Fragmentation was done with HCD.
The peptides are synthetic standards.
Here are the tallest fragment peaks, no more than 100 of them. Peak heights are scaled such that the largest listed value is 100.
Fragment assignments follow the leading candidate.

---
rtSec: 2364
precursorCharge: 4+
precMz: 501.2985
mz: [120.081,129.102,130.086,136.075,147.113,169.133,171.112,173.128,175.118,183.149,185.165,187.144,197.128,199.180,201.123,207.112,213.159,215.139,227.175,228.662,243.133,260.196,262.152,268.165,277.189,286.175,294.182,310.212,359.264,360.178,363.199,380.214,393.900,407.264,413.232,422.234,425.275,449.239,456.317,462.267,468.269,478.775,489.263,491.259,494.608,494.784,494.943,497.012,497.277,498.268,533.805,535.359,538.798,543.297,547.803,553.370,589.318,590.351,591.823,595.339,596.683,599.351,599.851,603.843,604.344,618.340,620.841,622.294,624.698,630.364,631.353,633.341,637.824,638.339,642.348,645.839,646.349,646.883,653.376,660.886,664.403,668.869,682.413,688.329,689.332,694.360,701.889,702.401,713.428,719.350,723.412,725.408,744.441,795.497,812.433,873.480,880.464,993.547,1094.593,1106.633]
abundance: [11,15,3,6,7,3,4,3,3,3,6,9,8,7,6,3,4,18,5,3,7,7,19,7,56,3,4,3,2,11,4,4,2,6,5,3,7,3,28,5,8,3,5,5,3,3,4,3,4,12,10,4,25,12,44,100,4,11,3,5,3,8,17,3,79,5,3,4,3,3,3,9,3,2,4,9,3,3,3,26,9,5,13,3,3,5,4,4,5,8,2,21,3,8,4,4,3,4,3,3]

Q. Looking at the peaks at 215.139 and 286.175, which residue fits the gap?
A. Difference 71.036, in line with alanine (A) (residue mass 71.037).

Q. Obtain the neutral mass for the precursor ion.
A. It comes to 2001.165 Da, via (m/z − 1.00728) × 4.

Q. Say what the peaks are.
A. 147.113 [y1], 260.196 [y2], 359.264 [y3], 456.317 [y4], 228.662 [y4++], 553.370 [y5], 277.189 [y5++], 682.413 [y6], 795.497 [y7], 713.428 [y13++], 596.683 [y16+++], 630.364 [y17+++], 215.139 [b2], 286.175 [b3], 449.239 [b4], 498.268 [b9++], 1094.593 [b10], 547.803 [b10++], 604.344 [b11++], 660.886 [b12++], 725.408 [b13++], 129.102 [y1-H2O], 130.086 [y1-NH3], 664.403 [y6-H2O], 197.128 [b2-H2O], 268.165 [b3-H2O], 489.263 [b9-H2O++], 538.798 [b10-H2O++], 595.339 [b11-H2O++], 187.144 [a2], 185.165 [internal VI-CO], 199.180 [internal IL-CO], 213.159 [internal VI], 227.175 [internal IL], 243.133 [internal LE], 294.182 [internal PPV], 310.212 [internal PVL], 363.199 [internal AYK], 407.264 [internal PPVL], 631.353 [internal PPHSVI], 136.075 [imm Y]

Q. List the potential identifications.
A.
- ITAYKPPHSVILEPPVLK | high

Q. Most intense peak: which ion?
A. What appears at m/z 553.370 is y5, namely the last 5 residues (PPVLK), charge 1+.